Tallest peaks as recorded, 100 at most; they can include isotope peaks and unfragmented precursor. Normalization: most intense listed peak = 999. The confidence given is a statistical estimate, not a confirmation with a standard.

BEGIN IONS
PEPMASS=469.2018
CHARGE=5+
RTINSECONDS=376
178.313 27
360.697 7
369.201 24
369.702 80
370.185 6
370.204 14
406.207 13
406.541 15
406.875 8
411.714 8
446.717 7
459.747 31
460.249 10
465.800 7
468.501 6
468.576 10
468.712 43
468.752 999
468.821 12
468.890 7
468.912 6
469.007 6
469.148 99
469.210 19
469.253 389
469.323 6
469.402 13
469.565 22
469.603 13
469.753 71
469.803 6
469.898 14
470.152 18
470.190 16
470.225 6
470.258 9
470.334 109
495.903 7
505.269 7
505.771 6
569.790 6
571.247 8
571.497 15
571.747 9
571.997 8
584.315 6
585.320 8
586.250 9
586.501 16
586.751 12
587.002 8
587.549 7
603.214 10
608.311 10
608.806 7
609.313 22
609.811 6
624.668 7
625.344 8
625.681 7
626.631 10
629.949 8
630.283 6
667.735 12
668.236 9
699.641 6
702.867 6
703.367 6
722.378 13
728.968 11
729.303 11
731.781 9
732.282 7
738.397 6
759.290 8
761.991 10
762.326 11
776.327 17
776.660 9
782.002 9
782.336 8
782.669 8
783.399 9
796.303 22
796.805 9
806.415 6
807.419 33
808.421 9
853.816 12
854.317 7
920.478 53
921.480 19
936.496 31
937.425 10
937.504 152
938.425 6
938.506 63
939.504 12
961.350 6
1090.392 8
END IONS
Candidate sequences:
1. DDSHSAEDSEDEKEDHKNVR | 99%
Modified residues: none
Precursor error: +1.5 ppm
Cleavages seen: 11 of 19
Source protein: Nuclear ubiquitous casein and cyclin-dependent kinase substrate 1 (NUCKS1, Q9H1E3)
Precursor neutral mass: 2340.973 Da
Matched peaks: y12³⁺ at 495.903, y16³⁺ at 629.949, z8²⁺ at 505.269, z9²⁺ at 569.790, c7 at 759.290, c9 at 961.350, c10 at 1090.392, c11²⁺ at 603.214, c12²⁺ at 667.735, c13²⁺ at 731.781, c14²⁺ at 796.303, c15²⁺ at 853.816, c19³⁺ at 728.968, prec-NH3⁵⁺ at 465.800, prec⁴⁺ at 586.250, z8²⁺ iso1 at 505.771, prec⁴⁺ iso1 at 586.501, prec⁴⁺ iso2 at 586.751, prec⁴⁺ iso3 at 587.002, y16³⁺ iso1 at 630.283, c12²⁺ iso1 at 668.236, c19³⁺ iso1 at 729.303, c13²⁺ iso1 at 732.282, c14²⁺ iso1 at 796.805, c15²⁺ iso1 at 854.317

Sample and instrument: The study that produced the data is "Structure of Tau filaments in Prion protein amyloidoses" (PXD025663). The sample was taken from Homo sapiens. Recorded for this sample: material: frontal cortex; clinical group: Alzheimer disease; extract: sarkosyl-insoluble Tau fraction. The sample was digested using trypsin. Which instrument and fragmentation? Orbitrap Fusion Lumos and EThcD.